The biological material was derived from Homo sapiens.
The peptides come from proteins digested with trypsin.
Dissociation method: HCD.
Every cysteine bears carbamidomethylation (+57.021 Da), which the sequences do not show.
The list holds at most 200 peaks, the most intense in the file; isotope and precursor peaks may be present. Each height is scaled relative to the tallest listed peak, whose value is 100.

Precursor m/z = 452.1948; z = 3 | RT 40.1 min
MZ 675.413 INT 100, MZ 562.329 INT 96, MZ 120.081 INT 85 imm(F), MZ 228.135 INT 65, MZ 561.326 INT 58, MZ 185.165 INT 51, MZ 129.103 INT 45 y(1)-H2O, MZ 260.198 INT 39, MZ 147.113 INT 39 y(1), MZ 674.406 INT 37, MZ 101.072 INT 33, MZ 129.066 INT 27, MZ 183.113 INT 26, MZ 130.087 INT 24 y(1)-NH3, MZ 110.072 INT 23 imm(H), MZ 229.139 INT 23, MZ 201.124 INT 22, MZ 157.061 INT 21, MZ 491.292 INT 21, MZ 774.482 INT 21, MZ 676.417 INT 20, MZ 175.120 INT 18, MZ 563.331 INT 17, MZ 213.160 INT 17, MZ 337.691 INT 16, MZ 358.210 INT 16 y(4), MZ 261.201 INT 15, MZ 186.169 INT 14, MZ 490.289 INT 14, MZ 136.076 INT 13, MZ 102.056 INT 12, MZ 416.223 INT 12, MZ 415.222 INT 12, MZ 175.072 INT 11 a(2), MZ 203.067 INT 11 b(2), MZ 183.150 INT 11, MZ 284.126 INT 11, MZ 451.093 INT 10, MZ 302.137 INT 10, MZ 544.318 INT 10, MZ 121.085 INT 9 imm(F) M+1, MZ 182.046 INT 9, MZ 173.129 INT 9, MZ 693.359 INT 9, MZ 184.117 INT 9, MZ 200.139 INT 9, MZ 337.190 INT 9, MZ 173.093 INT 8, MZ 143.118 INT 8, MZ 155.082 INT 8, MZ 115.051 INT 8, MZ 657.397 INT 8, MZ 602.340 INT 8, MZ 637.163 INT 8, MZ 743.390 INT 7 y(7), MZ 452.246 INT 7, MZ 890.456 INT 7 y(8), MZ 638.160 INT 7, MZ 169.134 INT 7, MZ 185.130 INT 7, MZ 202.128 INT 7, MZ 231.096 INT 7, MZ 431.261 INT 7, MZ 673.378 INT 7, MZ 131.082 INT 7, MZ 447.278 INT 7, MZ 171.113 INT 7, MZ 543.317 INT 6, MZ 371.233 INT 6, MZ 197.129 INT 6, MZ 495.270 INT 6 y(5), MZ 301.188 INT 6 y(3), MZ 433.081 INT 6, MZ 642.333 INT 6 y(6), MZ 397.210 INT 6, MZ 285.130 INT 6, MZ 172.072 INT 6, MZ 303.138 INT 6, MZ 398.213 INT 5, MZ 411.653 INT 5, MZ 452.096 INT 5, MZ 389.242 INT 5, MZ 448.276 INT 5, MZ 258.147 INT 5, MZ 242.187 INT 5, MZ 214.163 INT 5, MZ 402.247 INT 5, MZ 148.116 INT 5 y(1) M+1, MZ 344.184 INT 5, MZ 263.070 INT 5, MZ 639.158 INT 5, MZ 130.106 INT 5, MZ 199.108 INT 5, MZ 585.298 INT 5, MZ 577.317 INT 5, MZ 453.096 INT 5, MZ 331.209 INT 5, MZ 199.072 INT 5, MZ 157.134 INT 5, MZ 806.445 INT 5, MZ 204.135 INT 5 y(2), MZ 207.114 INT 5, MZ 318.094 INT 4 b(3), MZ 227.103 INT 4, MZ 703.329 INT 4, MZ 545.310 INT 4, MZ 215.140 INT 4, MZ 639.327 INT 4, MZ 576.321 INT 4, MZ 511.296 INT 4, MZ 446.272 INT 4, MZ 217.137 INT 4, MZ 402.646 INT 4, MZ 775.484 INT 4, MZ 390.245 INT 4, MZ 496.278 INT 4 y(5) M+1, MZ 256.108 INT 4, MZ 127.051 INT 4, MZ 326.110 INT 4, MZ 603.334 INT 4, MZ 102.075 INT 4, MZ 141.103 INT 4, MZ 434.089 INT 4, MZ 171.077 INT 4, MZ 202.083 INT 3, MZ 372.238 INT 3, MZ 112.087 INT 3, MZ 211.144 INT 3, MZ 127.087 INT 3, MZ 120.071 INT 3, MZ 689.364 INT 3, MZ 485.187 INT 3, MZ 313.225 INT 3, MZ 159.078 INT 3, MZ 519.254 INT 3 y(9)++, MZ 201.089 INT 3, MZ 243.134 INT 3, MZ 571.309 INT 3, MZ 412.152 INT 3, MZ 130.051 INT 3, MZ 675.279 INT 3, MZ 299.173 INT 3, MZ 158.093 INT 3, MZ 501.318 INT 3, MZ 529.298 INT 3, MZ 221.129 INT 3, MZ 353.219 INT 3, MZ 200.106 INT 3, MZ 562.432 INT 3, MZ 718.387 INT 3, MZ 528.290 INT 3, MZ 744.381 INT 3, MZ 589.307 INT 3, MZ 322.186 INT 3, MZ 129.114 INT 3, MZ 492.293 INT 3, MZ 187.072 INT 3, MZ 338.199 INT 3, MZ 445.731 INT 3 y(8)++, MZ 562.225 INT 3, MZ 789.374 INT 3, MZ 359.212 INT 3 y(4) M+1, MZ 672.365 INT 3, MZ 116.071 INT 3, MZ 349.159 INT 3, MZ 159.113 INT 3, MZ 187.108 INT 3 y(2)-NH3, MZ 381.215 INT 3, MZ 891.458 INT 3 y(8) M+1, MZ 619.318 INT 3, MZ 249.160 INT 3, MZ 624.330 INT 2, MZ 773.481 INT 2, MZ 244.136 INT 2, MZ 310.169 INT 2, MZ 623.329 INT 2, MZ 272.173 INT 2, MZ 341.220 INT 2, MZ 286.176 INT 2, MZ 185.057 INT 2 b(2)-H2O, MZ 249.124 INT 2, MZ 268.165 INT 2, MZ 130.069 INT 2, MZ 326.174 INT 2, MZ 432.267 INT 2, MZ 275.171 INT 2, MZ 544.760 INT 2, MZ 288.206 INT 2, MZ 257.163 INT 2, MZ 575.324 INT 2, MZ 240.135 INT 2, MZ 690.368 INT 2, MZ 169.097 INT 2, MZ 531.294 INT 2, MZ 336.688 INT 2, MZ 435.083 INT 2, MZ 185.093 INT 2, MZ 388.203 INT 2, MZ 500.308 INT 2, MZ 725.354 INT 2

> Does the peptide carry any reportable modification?
Yes, the peptide is modified: oxidation on M4.

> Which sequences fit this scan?
#1 SDDM(ox)FTFHGPGK (prob. 0.99)

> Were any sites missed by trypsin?
No site was missed.

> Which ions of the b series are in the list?
b2 and b3.

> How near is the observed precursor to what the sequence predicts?
The calculated m/z is 452.1959, so the error is -2.5 ppm.